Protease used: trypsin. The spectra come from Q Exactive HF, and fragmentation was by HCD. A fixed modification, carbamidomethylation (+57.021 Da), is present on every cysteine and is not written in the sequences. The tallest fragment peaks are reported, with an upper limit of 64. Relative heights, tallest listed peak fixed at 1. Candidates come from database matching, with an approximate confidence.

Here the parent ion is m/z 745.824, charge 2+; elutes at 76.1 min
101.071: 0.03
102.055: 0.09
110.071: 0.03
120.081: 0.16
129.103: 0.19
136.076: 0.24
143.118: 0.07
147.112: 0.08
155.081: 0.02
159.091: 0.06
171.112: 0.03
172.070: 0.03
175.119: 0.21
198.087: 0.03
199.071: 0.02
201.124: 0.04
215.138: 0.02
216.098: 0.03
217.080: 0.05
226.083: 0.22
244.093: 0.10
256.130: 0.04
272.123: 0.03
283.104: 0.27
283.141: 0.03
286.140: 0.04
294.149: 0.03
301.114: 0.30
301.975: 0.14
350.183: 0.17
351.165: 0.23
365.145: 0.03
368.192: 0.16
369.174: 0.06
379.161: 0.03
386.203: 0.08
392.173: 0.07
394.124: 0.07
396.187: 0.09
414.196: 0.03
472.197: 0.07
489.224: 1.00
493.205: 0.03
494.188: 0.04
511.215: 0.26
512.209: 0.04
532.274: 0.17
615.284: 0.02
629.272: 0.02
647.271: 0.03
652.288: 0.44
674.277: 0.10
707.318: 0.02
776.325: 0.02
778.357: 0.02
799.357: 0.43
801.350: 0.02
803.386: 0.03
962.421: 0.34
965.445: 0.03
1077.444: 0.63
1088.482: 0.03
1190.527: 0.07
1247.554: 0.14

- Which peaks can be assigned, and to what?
  y1 +R	175.119
y3 +GC	392.173
y4 +P	489.224
y5 +Y	652.288
y6 +F	799.357
y7 +Y	962.421
y8 +D	1077.444
y9 +I	1190.527
y10 +G	1247.554
b2 +EN	244.093
b3 +G	301.114
b4 +I	414.196
y4-NH3	472.197
b2-H2O	226.083
b3-H2O	283.104
b4-H2O	396.187
b5-H2O	511.215
b6-H2O	674.277
a1	102.055
a2	216.098
a4	386.203
int. GI-CO	143.118
int. PG	155.081
int. GI	171.112
int. NG	172.070
int. GID	286.140
imm F	120.081
imm Y	136.076

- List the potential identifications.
  ENGIDYFYPGCR, 99%

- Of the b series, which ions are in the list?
  b2, b3 and b4.

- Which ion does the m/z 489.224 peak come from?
  For m/z 489.224, the assignment is y4: the last 4 residues (PGCR), charge 1+.

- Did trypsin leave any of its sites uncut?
  The peptide contains none.

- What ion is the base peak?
  The ion at m/z 489.224 is y4, corresponding to the last 4 residues (PGCR), charge 1+.